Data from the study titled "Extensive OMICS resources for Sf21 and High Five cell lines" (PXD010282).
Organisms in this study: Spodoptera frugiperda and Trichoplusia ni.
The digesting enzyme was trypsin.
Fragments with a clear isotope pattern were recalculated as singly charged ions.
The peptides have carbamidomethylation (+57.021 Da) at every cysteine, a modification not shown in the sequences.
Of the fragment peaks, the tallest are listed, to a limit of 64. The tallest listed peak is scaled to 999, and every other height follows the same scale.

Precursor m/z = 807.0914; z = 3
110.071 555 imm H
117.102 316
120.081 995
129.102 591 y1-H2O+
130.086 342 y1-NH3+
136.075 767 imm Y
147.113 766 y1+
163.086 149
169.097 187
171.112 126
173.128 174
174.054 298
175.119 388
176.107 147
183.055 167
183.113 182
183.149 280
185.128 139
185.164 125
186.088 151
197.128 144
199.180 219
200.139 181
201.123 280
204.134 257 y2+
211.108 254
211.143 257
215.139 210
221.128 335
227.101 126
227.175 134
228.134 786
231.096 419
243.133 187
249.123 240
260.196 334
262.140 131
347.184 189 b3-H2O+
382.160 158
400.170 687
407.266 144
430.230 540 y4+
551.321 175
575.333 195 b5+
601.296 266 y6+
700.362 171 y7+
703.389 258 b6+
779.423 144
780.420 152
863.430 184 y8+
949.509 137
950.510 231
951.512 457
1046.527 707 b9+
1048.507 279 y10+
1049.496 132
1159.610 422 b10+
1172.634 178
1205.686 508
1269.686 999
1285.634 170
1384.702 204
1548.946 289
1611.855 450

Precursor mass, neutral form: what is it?
2418.252 Da [(m/z − 1.00728) × 3].

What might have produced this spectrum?
#1 HINPIQLN[Deamidated]DILVGQYVGNPEGK, probability 95%

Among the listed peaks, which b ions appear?
b5, b6, b9 and b10.

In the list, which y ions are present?
y1, y2, y4, y6, y7, y8 and y10.

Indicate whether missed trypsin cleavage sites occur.
Zero.

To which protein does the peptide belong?
Glucose-6-phosphate 1-dehydrogenase (LOC118273666, A0A9R0DBD5, Spodoptera frugiperda), residues 273 to 294 (not unique: other genes encoding it, 1).